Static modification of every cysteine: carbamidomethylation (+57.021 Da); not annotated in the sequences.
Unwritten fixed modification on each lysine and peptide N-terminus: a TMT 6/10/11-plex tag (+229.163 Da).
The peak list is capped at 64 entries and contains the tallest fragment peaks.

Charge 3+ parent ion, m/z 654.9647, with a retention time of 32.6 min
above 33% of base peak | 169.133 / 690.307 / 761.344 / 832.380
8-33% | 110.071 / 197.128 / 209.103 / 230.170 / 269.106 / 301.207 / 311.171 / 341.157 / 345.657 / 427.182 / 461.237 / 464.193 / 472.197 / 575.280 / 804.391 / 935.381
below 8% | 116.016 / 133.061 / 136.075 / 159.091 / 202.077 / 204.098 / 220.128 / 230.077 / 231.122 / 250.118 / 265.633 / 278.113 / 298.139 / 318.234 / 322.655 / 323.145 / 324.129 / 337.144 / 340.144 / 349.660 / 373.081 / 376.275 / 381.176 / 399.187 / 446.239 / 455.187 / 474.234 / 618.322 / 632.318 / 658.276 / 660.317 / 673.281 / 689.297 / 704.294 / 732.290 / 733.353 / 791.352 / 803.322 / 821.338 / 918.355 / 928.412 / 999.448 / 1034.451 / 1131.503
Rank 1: ACNDAAPVNYWMHAN
Reliability: near certain
Modified residues: only the fixed ones; Error: +0.4 ppm; Intensity explained: 81%; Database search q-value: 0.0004; Source protein: Cysteine--tRNA ligase (cysS, A0A411DND7); Position in protein: 260-274; Peptide ends: one end was not made by the enzyme; Stretches of unproven order: none
Fragment assignments: 110.071 is Imm-H | 133.061 is y1 | 136.075 is Imm-Y | 159.091 is Imm-W | 169.133 is int(PV-CO) | 197.128 is int(PV) | 204.098 is y2 | 209.103 is int(HA) | 230.077 is int(ND) | 230.170 is intact tag | 250.118 is int(NY-CO) | 269.106 is int(MH) | 278.113 is int(NY) | 301.207 is b1 | 311.171 is int(PVN) | 323.145 is y3-H2O | 324.129 is y3-NH3 | 340.144 is int(MHA) | 341.157 is y3 | 455.187 is int(WMH) | 461.237 is b2 | 464.193 is int(NYW) | 472.197 is y4 | 474.234 is int(PVNY) | 575.280 is b3 | 658.276 is y5 | 660.317 is int(PVNYW) | 673.281 is b4-NH3 | 690.307 is b4 | 733.353 is a5 | 761.344 is b5 | 791.352 is int(PVNYWM) | 804.391 is a6 | 821.338 is y6 | 832.380 is b6 | 918.355 is y7-NH3 | 935.381 is y7 | 1034.451 is y8 | 1131.503 is y9

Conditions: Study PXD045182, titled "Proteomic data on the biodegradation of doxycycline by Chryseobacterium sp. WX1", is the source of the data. Sampled organism(s): Chryseobacterium sp. P567. Sample details: strain: WX1; material: cells; time: 24 h; medium: doxycycline degradation medium. Proteins were cut into peptides with trypsin. Note that the data were acquired on Orbitrap Exploris 480 with HCD fragmentation.